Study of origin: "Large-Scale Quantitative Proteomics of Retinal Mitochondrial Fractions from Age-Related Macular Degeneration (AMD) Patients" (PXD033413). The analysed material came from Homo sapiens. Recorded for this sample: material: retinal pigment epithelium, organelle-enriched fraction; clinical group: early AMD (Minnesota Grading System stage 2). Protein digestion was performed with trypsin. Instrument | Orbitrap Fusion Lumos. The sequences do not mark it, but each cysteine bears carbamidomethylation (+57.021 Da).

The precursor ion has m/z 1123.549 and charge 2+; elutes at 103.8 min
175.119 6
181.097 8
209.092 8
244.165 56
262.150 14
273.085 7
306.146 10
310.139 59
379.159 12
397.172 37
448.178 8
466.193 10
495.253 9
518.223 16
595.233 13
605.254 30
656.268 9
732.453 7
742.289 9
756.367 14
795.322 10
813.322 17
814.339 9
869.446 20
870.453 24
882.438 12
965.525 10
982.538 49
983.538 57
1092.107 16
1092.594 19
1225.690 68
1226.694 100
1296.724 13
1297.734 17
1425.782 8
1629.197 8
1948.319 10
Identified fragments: 244.165 [y2], 1225.690 [y11], 1296.724 [y12], 1425.782 [y13], 209.092 [b2], 306.146 [b3], 518.223 [b5], 605.254 [b6], 181.097 [a2], 310.139 [int(PPD)], 397.172 [int(PPDS)], 495.253 [int(PPATQ)], 1226.694 [y11 13C], 1297.734 [y12 13C]
Putative IDs:
1. [-17.0265]-QPPPDSSEEAPPATQNFIIPK, probability 90%
Chemical formula: C101H152N24O34
Monoisotopic mass: 2245.0903 Da
Explained intensity: 54%
Taxon: Homo sapiens
Measured neutral mass: 2245.083 Da
Order not shown by the fragments: Q1-P2, P4-D5, S7-E8, P11-I19, P20-K21